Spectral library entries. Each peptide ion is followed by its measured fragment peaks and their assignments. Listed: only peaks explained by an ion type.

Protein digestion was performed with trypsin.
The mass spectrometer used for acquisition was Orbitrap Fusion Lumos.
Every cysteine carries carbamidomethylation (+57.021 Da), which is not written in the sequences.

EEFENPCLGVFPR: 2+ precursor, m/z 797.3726
175.119  129 y1,
231.097  112 a2,
241.082  72 b2-H2O,
259.093  152 b2,
272.172  171 y2,
419.238  89 y3,
575.327  188 y5,
688.412  102 y6,
848.439  125 y7,
945.492  1000 y8,
1059.534  301 y9,
1188.577  118 y10,
1335.641  116 y11
Assignment confidence: secure

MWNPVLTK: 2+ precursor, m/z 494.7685
104.053  383 immonium M,
129.102  125 y1-H2O,
130.086  68 y1-NH3,
147.113  145 y1,
159.092  204 immonium W,
169.134  81 int(PV-CO),
197.128  170 int(PV),
212.103  105 int(NP),
215.139  48 int(LT),
248.160  183 y2,
290.132  1000 a2,
301.130  125 int(WN),
310.213  142 int(PVL),
311.171  301 int(NPV),
318.127  261 b2,
361.245  302 y3,
411.260  82 int(PVLT),
424.256  149 int(NPVL),
432.171  44 b3,
460.314  52 y4,
497.250  55 int(WNPV),
539.356  52 y5-H2O,
557.366  760 y5,
653.398  63 y6-H2O,
654.385  111 y6-NH3,
671.407  797 y6,
840.463  84 y7-NH3,
857.484  378 y7
Assignment confidence: secure

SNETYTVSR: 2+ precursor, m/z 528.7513
102.055  30 immonium E,
136.076  75 immonium Y,
175.119  149 y1,
185.056  186 b2-NH3,
202.082  382 b2,
216.098  43 int(NE-CO),
244.093  55 int(NE),
245.125  68 y2-NH3,
262.151  144 y2,
314.099  128 b3-NH3,
331.125  87 b3,
361.220  157 y3,
414.164  32 b4-H2O,
415.148  70 b4-NH3,
462.267  550 y4,
607.320  57 y5-H2O,
608.310  40 y5-NH3,
625.331  1000 y5,
708.367  44 y6-H2O,
726.378  882 y6,
837.410  213 y7-H2O,
855.420  784 y7
Assignment confidence: secure